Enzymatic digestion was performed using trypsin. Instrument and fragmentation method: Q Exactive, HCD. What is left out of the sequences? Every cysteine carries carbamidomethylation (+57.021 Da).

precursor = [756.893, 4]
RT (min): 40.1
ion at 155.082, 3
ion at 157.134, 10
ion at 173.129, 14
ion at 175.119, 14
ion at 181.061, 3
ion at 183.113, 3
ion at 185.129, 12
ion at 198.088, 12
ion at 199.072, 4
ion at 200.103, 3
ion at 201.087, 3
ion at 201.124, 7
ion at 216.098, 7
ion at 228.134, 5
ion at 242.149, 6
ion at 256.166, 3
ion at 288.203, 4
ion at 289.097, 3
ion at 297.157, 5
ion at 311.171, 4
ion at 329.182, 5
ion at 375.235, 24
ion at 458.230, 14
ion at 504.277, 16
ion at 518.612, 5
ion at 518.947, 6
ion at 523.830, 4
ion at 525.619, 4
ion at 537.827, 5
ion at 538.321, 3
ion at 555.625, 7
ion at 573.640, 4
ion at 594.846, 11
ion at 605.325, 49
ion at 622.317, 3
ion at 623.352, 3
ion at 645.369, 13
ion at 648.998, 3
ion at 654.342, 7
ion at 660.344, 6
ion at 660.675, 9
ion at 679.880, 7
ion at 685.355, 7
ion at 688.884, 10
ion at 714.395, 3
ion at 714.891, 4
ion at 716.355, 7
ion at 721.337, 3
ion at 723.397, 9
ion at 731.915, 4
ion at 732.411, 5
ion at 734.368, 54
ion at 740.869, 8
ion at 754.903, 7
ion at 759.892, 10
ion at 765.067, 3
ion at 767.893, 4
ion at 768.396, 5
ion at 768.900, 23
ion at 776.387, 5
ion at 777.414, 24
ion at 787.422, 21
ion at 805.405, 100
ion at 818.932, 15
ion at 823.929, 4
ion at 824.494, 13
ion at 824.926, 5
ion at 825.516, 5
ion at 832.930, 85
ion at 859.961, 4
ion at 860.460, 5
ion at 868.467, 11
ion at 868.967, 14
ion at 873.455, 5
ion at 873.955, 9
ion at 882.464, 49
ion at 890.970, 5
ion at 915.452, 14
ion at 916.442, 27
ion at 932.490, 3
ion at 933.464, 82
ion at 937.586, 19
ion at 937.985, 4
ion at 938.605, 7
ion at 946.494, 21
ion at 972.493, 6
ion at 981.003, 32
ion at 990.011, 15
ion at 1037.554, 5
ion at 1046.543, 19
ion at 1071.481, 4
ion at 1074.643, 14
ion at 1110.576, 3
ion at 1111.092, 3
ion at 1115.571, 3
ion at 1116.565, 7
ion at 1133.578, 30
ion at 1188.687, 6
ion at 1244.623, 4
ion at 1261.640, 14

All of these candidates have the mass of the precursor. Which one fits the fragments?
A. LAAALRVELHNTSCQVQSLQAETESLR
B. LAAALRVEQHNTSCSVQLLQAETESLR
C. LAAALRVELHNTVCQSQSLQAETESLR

Answer: A
b and y ions matched: 29 for A, 16 for B and 25 for C.

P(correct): 99%
Labelled peaks: a2 at 157.134 | SL-CO internal at 173.129 | y1 at 175.119 | SL-H2O internal at 183.113 | b2 at 185.129 | NT-H2O internal at 198.088 | QA internal at 200.103 | AE internal at 201.087 | SL internal at 201.124 | NT internal at 216.098 | QV internal at 228.134 | LQ internal at 242.149 | b3 at 256.166 | y2 at 288.203 | CQ internal at 289.097 | QSL-H2O internal at 311.171 | QSL internal at 329.182 | y3 at 375.235 | y8-H2O++ at 458.230 | y4 at 504.277 | b10++ at 537.827 | b15+++ at 555.625 | b11++ at 594.846 | y5 at 605.325 | y11-H2O++ at 622.317 | b12++ at 645.369 | b18+++ at 660.344 | b18+++ 13C at 660.675 | b13-H2O++ at 679.880 | b13++ at 688.884 | y6-H2O at 716.355 | y6 at 734.368 | b14-H2O++ at 759.892 | b14++ at 768.900 | y7 at 805.405 | b15-H2O++ at 823.929 | b8 at 824.494 | b15++ at 832.930 | b16-H2O++ at 873.455 | b16-NH3++ at 873.955 | b16++ at 882.464 | y8-H2O at 915.452 | y8-NH3 at 916.442 | y8 at 933.464 | b9 at 937.586 | b17-NH3++ at 937.985 | b17++ at 946.494 | b18-H2O++ at 981.003 | b18++ at 990.011 | b19-H2O++ at 1037.554 | y9 at 1046.543 | b10 at 1074.643 | b20++ at 1110.576 | y10-H2O at 1115.571 | y10 at 1133.578 | b11 at 1188.687 | y11-NH3 at 1244.623 | y11 at 1261.640